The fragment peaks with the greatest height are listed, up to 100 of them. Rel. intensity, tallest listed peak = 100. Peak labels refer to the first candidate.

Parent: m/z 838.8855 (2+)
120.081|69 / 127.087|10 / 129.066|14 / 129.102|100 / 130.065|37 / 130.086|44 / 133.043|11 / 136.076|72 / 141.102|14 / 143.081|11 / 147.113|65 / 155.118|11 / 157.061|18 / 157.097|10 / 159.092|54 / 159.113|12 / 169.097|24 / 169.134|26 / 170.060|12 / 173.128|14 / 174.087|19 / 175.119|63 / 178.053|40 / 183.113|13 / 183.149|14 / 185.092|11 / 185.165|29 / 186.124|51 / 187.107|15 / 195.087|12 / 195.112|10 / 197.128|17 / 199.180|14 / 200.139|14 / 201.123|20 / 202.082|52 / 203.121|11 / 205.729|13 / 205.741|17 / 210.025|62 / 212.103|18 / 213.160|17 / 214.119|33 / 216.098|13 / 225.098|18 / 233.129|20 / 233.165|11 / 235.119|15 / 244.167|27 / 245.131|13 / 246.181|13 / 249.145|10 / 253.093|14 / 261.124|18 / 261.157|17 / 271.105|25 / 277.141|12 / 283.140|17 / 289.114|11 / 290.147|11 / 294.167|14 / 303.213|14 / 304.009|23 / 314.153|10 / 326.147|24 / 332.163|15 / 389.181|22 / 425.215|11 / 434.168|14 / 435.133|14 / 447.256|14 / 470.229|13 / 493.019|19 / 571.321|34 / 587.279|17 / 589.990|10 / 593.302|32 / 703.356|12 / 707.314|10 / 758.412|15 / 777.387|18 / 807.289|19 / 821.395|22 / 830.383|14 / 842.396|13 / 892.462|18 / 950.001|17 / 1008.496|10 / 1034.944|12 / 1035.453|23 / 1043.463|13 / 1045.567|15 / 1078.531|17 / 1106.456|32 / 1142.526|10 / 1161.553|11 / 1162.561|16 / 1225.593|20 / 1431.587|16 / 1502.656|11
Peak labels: 147.113 -> y1; 246.181 -> y2; 571.321 -> y5; 1078.531 -> y9; 1225.593 -> y10; 202.082 -> b2; 289.114 -> b3; 807.289 -> b7; 1106.456 -> b9; 1431.587 -> b12; 129.102 -> y1-H2O; 130.086 -> y1-NH3; 271.105 -> b3-H2O; 434.168 -> b4-H2O; 174.087 -> a2; 830.383 -> p-NH3(2+); 326.147 -> PNN internal; 425.215 -> PNNV internal; 120.081 -> imm F; 136.076 -> imm Y; 159.092 -> imm W
Likeliest peptide: NSSYFADWLPNNVK with a sodium ion in place of a proton (+21.982 Da); the site is not settled, 0.90
Species: Homo sapiens

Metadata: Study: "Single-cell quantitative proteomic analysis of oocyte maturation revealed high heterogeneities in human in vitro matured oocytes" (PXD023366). Origin (species): Homo sapiens. Digested with trypsin. How were the spectra acquired? On Q Exactive HF, using HCD.